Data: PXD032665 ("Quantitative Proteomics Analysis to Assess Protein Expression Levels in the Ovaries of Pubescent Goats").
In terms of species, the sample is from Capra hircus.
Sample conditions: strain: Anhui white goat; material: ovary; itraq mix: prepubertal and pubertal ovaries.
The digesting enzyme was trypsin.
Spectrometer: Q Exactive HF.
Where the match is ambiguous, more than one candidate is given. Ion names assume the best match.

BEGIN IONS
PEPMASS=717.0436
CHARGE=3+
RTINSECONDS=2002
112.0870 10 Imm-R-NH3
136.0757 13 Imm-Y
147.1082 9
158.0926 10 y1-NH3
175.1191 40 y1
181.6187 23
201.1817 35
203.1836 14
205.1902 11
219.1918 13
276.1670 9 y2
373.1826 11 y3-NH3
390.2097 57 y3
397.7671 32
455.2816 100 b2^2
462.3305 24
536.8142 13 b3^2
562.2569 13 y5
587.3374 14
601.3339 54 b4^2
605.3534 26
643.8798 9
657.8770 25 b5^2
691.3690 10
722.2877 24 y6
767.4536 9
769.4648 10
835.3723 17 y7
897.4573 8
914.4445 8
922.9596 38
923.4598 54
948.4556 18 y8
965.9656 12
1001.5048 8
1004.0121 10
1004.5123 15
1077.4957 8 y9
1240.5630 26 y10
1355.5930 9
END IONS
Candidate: [iTRAQ8plex]-K[iTRAQ8plex]D[Carbamidomethyl]YELLC[Carbamidomethyl]GDNTR
P(correct): 0.90
PTMs: an iTRAQ 8-plex tag on the N-terminus, an iTRAQ 8-plex tag on K1, carbamidomethylation on D2 and carbamidomethylation on C7
Molecular formula: C77[13C]14H149N25[15N]2O30S
Calculated monoisotopic mass: 2148.1095 Da
Error: -0.2 ppm
Share of listed intensity explained: 53%
Backbone bonds with an ion: 9 of 11
Residues the ladder does not order: K1-D2, G8-D9